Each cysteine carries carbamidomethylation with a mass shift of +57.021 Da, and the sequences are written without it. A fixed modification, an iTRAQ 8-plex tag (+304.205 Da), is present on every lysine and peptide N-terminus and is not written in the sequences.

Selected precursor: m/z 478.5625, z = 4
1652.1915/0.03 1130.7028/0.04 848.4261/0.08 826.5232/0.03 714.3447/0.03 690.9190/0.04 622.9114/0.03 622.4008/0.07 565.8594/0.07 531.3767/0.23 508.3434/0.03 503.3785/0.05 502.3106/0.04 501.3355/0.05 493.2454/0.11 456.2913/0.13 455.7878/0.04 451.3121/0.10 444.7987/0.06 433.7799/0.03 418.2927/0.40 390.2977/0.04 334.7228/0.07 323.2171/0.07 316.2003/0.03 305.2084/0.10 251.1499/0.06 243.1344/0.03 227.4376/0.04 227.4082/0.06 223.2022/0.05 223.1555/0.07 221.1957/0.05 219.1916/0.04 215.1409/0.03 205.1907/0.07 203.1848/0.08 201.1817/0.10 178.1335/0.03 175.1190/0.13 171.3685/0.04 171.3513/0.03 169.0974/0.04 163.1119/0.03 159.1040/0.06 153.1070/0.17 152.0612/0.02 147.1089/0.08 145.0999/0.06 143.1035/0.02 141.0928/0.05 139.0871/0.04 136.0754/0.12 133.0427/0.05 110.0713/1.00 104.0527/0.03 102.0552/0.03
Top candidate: LIHLEIKPAIR
ID confidence: firm, 99%
PTMs: only the fixed ones | Molecular formula: C75[13C]14H155N23[15N]2O20 | Calculated mass: 1910.2291 Da | Backbone bonds with an ion: 8 of 10 | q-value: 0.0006 | Observed mass: 1910.221 Da
Annotated peaks: y1 +R at 175.1190; y4 +PAI at 456.2913; y5(2+) +K at 444.7987; y6(2+) +I at 501.3355; y7 +E at 1130.7028; y7(2+) at 565.8594; y8(2+) +L at 622.4008; y9(2+) +H at 690.9190; b1 +L at 418.2927; b2 +I at 531.3767; b3(2+) +H at 334.7228; b5(2+) +LE at 455.7878; a1 at 390.2977; a2 at 503.3785; internal PA at 169.0974; internal IH-CO at 223.1555; internal LE at 243.1344; internal IH at 251.1499; imm. E at 102.0552; imm. H at 110.0713; cleaved tag at 305.2084

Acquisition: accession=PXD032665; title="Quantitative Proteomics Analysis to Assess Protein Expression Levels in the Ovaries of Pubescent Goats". Sample organism: Capra hircus. Sample conditions: strain: Anhui white goat; material: ovary; itraq mix: prepubertal and pubertal ovaries. Proteolytic enzyme: trypsin. MS/MS acquired on Q Exactive HF.